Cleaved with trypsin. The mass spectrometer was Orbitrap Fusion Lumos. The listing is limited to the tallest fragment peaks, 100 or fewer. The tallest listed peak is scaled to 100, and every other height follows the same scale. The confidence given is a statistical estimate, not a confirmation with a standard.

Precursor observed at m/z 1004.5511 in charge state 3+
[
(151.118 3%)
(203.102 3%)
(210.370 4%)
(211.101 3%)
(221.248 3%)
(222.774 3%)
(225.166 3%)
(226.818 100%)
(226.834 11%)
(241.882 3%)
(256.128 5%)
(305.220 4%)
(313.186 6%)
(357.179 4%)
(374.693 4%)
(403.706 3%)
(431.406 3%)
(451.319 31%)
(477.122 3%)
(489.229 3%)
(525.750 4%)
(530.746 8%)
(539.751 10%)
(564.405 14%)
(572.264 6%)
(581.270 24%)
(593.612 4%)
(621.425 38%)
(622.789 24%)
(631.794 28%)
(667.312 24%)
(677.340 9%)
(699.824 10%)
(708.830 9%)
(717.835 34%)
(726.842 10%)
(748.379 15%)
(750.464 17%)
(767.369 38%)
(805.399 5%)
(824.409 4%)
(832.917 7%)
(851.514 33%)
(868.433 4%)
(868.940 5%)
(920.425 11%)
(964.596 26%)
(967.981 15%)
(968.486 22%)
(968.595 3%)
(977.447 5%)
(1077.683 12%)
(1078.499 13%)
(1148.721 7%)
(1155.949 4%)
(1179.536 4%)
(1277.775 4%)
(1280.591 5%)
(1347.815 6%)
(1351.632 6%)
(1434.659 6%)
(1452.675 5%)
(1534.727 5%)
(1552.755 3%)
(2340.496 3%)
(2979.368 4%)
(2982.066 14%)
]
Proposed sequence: (+304.21)-AN(+0.98)DAAGDGTTTATVLAQAIITEGLK(+304.21)
Estimated probability: 90%
PTMs: a TMTpro tag on the N-terminus, deamidation on N2 and a TMTpro tag on K25; Molecular formula: C117[13C]14H221N29[15N]4O46; Monoisotopic mass: 3010.6320 Da; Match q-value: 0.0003; Order taken from the database: A1-A4, V14-L15, A16-Q17
Peak identities: y1 at 451.319, y2 at 564.405, y3 at 621.425, y4 at 750.464, y5 at 851.514, y6 at 964.596, y7 at 1077.683, y8 at 1148.721, y10 at 1347.815, b4 at 677.340, b5 at 748.379, b6 at 805.399, b7 at 920.425, b8 at 977.447, b9 at 1078.499, b10 at 1179.536, b11 at 1280.591, b12 at 1351.632, b13 at 1452.675, b13-H2O at 1434.659, b14-NH3 at 1534.727, internal LAQ at 313.186